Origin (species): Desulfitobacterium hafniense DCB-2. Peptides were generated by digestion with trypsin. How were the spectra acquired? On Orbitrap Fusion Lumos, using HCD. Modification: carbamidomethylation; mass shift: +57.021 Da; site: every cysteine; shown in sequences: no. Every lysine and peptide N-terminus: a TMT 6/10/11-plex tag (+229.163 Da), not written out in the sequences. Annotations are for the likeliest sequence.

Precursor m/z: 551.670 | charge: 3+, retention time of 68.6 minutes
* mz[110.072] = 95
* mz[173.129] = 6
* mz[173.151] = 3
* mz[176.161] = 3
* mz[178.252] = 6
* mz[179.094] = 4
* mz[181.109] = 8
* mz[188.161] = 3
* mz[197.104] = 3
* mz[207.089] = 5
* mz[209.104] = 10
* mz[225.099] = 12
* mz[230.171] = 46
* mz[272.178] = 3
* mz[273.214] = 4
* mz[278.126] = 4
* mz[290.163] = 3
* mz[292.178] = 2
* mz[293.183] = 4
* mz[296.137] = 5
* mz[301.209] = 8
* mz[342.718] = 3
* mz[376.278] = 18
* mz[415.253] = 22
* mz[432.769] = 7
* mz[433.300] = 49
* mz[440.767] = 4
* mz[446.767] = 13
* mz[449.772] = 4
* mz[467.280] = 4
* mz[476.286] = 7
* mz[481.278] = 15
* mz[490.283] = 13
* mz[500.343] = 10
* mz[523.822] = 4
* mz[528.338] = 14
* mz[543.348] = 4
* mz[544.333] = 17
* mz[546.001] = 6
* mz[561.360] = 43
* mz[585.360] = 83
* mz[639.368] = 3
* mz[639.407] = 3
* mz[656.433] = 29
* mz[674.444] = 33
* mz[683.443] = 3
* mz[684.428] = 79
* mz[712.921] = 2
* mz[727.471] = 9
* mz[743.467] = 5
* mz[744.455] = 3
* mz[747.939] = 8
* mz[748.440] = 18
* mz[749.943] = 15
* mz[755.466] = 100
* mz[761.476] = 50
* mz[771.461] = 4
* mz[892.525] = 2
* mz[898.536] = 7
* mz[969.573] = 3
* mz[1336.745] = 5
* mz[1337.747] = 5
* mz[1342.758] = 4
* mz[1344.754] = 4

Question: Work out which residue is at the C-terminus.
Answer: Residue: lysine (K).

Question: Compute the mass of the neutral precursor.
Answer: From (m/z − 1.00728) × 3 we get 1651.988 Da.

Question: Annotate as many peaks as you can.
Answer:
m/z 755.466: b6
m/z 110.072: imm(H)
m/z 585.360: b4
m/z 684.428: b5
m/z 761.476: y5
m/z 433.300: y2
m/z 230.171: tag ion
m/z 561.360: y3
m/z 674.444: y4
m/z 656.433: y4-H2O
m/z 415.253: b2
m/z 376.278: y1
m/z 544.333: y3-NH3
m/z 481.278: b8-H2O++
m/z 528.338: b3
m/z 490.283: b8++
m/z 446.767: b7++
m/z 225.099: internal-HS
m/z 209.104: internal-AH
m/z 500.343: a3
m/z 727.471: a6
m/z 181.109: internal-AH-CO
m/z 301.209: b1
m/z 476.286: y7-H2O++
m/z 898.536: y6
m/z 296.137: internal-AHS
m/z 207.089: internal-HS-H2O
m/z 743.467: y5-H2O
m/z 273.214: a1
m/z 278.126: internal-AHS-H2O
m/z 440.767: y6-H2O++
m/z 543.348: y3-H2O
m/z 449.772: y6++
m/z 744.455: y5-NH3
m/z 969.573: y7
m/z 197.104: internal-HS-CO
m/z 639.368: b11++
m/z 892.525: b7

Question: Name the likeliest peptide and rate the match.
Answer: ANLGVAHSLQGK
Confidence in the match: very strong

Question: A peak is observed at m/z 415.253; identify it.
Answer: The ion b2 gives the peak at m/z 415.253; it corresponds to the first 2 residues (AN), charge 1+.

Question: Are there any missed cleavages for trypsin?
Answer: Missed cleavages: none.

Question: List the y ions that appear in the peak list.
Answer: y1, y2, y3, y4, y5, y6 and y7.